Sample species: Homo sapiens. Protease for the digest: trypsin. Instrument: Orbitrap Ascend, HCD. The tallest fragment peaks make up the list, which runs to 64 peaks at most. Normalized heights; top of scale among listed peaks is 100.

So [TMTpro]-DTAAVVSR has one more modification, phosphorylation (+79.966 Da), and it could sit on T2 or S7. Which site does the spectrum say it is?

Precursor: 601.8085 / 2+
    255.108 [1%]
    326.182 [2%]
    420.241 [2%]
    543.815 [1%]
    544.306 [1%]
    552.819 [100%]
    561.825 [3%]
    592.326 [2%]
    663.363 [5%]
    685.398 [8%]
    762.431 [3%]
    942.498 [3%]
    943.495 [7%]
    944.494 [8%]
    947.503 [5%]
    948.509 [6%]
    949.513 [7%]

The evidence from b3 at 592.326, b4 at 663.363 and b5 at 762.431 fits S7 and not T2. S7 carries the modification: [TMTpro]-DTAAVVS[Phospho]R.

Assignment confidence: 99%
Ions assigned:
420.241: b1
552.819: parent-H3PO4(2+)
592.326: b3
663.363: b4
685.398: y7-H3PO4
762.431: b5